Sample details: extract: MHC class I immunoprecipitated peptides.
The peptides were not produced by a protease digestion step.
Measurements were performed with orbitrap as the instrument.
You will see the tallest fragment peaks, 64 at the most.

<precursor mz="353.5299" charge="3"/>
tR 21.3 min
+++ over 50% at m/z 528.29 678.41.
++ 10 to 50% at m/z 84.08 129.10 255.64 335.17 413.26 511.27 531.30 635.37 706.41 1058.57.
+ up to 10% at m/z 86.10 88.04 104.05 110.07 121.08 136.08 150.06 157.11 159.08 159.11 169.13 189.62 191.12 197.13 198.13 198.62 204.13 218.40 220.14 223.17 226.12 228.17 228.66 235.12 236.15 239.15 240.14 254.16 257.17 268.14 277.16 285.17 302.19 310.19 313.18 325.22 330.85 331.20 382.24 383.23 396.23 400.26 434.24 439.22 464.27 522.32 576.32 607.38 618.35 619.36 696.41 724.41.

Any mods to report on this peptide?
No, none to report.

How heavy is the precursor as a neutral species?
In daltons, 1057.568, from (m/z − 1.00728) × 3.

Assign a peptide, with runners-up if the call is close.
RQKDPVKGM (0.99)

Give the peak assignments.
84.08 (immonium K-NH3), 88.04 (immonium D), 104.05 (immonium M), 150.06 (y1), 198.13 (b3-H2O²⁺), 198.62 (b3-NH3²⁺), 255.64 (b4-H2O²⁺), 257.17 (a2), 268.14 (b2-NH3), 285.17 (b2), 325.22 (internal PVK), 335.17 (y3), 382.24 (internal PVKG), 396.23 (b3-NH3), 413.26 (b3), 434.24 (y4), 528.29 (b4), 531.30 (y5), 696.41 (a6), 724.41 (b6), 1058.57 (p)

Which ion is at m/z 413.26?
m/z 413.26: b3, the first 3 residues (RQK), charge 1+.

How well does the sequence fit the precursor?
Computed m/z 353.5307, giving -2.2 ppm error.

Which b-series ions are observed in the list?
b2, b3, b4 and b6.

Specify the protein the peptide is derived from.
Phosphatidylinositol transfer protein alpha isoform (PITPNA, Q00169), residues 258 to 266.